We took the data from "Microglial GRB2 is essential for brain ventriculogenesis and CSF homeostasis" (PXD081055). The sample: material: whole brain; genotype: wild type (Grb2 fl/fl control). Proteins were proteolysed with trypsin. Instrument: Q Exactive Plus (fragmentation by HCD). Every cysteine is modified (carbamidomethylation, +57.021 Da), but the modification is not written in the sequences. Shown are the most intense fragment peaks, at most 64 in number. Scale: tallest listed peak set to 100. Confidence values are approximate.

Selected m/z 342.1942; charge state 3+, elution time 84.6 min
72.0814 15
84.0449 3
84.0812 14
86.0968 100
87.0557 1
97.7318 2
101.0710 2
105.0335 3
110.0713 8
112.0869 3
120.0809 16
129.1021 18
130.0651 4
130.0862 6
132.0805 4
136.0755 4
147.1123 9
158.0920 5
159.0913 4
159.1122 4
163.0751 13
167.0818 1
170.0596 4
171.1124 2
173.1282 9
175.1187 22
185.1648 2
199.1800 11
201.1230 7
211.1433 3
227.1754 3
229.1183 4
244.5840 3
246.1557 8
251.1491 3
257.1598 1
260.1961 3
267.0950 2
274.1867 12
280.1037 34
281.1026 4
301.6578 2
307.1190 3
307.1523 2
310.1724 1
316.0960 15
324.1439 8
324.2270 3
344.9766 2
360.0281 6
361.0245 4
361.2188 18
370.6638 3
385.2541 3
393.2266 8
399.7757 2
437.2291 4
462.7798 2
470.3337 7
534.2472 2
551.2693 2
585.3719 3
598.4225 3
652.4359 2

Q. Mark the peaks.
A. y1 175.1187; y2 274.1867; y3 361.2188; b2 324.1439; b3 437.2291; b4 551.2693; y1-NH3 158.0920; y2-NH3 257.1598; b4-NH3 534.2472; internal LS-CO 173.1282; internal LS 201.1230; internal HL 251.1491; immonium V 72.0814; immonium L/I 86.0968; immonium N 87.0557; immonium H 110.0713; immonium R-NH3 112.0869; immonium W 159.0913

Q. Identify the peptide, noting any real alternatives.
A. WHLNLSVR (confident)